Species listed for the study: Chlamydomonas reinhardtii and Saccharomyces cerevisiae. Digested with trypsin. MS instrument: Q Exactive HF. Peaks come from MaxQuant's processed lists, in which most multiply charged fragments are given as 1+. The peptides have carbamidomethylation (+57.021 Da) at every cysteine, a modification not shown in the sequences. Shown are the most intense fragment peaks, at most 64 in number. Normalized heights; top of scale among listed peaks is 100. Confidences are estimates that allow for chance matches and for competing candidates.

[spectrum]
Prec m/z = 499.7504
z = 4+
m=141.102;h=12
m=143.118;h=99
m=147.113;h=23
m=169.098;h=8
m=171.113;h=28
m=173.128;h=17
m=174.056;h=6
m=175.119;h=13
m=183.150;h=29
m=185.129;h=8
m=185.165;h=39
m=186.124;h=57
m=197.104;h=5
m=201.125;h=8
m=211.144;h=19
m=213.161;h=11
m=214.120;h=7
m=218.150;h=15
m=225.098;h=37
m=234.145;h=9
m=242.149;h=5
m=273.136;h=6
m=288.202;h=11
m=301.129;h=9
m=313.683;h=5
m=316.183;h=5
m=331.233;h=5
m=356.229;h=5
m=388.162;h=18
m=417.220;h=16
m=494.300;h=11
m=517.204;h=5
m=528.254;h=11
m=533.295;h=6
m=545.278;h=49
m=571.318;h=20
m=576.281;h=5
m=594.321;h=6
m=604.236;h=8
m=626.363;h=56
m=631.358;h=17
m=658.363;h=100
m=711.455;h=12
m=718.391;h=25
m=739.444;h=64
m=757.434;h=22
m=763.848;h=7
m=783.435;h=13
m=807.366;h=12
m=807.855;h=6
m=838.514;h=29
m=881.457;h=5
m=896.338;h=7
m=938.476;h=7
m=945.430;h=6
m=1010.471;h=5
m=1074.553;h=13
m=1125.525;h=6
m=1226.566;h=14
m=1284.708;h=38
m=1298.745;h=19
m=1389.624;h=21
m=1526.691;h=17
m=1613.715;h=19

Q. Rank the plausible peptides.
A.
1) GLVISHYTDEYSHYLAK	0.99

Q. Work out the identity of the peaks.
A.
143.118 → a2
147.113 → y1
171.113 → b2
201.125 → y2-NH3
218.150 → y2
316.183 → y5++
331.233 → y3
388.162 → internal SHY
494.300 → y4
517.204 → internal HYTD
576.281 → y14+++
631.358 → y5
718.391 → y6
763.848 → y12++
807.366 → y13++
881.457 → y7
1125.525 → y9
1226.566 → y10
1389.624 → y11
1526.691 → y12
1613.715 → y13

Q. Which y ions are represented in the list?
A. y1, y2, y3, y4, y5, y6, y7, y9, y10, y11, y12, y13 and y14.

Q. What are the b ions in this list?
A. b2.

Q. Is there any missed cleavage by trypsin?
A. No.

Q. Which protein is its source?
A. Multifunctional protein URA2 (URA2, P07259, Saccharomyces cerevisiae), residues 108 to 124.